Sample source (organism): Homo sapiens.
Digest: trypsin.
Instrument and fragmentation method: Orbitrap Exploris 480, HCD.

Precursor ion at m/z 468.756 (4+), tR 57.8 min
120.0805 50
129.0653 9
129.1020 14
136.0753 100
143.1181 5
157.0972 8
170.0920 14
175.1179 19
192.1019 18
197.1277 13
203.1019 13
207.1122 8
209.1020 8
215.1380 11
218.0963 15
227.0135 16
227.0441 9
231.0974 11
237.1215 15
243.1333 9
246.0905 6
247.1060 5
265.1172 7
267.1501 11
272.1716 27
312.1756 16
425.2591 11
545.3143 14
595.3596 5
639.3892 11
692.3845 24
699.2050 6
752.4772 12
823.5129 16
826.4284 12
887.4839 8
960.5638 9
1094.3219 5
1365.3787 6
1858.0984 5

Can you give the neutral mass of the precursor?
1870.995 Da, i.e. (m/z − 1.00728) × 4.

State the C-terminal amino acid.
Arginine [R].

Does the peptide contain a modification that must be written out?
No.

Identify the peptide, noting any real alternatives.
YTELEYIHALTLLHR
Reliability: near certain

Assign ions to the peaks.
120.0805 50 ?
129.0653 9 ?
129.1020 14 ?
136.0753 100 imm. Y
143.1181 5 ?
157.0972 8 ?
170.0920 14 ?
175.1179 19 y1+
192.1019 18 ?
197.1277 13 ?
203.1019 13 ?
207.1122 8 ?
209.1020 8 ?
215.1380 11 ?
218.0963 15 ?
227.0135 16 ?
227.0441 9 ?
231.0974 11 ?
237.1215 15 a2+
243.1333 9 ?
246.0905 6 ?
247.1060 5 b2-H2O+
265.1172 7 b2+
267.1501 11 ?
272.1716 27 ?
312.1756 16 y2+
425.2591 11 y3+
545.3143 14 ?
595.3596 5 ?
639.3892 11 y5+
692.3845 24 ?
699.2050 6 ?
752.4772 12 y6+
823.5129 16 y7+
826.4284 12 ?
887.4839 8 ?
960.5638 9 y8+
1094.3219 5 ?
1365.3787 6 ?
1858.0984 5 ?